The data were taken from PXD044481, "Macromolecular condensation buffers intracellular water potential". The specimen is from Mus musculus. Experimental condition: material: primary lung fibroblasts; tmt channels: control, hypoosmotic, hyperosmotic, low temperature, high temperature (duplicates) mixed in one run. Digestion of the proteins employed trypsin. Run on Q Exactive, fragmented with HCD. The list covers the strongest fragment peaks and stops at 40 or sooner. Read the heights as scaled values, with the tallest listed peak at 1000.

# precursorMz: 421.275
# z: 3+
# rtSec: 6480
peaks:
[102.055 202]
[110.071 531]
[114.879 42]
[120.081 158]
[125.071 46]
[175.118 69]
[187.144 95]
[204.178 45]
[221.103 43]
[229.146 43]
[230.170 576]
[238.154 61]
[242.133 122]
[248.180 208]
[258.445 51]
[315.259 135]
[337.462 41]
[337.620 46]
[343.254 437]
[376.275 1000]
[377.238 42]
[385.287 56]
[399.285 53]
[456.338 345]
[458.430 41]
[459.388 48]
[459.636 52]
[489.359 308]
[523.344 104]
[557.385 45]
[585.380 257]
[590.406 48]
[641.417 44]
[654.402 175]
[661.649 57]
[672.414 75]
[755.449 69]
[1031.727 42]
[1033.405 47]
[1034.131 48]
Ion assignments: 102.055 [imm E], 230.170 [tag ion], 315.259 [a1], 343.254 [b1], 376.275 [y1], 456.338 [b2], 489.359 [y2], 557.385 [a3], 585.380 [b3], 590.406 [y3], 654.402 [b4-H2O], 672.414 [b4], 755.449 [b5-H2O]
First choice: [+229.1629]-ILESTLK[+229.1629] [99%]
Chemical formula: C52[13C]8H106N10[15N]2O16; Monoisotopic mass: 1260.8059 Da; Share of listed intensity explained: 62%; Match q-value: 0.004; Order not fixed by the main ion series: none